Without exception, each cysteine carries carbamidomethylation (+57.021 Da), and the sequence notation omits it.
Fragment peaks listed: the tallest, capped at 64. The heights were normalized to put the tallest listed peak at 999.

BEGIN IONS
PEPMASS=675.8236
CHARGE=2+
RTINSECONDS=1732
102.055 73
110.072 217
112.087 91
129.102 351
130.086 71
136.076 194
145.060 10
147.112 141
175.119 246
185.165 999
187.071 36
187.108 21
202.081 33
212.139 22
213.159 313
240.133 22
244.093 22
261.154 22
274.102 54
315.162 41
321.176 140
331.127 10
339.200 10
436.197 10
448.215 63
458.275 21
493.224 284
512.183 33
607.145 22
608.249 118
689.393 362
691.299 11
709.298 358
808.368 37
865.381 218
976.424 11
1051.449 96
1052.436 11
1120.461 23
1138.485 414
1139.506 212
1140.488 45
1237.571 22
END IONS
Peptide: IVSGEGVTDGDSSK (prob. 0.99)
Precursor mass error: +1.2 ppm
Observed mass: 1349.633 Da
Residues whose order the peaks leave open: I1-V2, G4-E5
Matched peaks:
y1: 147.11
y3: 321.18
y4: 436.20
y5: 493.22
y6: 608.25
y7: 709.30
y8: 808.37
y9: 865.38
y11: 1051.45
y12: 1138.49
b2: 213.16
y1-H2O: 129.10
y1-NH3: 130.09
y10-H2O: 976.42
y12-H2O: 1120.46
b4-H2O: 339.20
a2: 185.17
int(SG): 145.06
int(GE): 187.07
int(VS): 187.11
int(GEG): 244.09
int(SGE): 274.10
int(SGEG): 331.13
imm. E: 102.06

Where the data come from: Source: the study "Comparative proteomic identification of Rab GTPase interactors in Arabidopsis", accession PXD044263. organism=Arabidopsis thaliana. The peptides come from proteins digested with trypsin. Instrument: Q Exactive.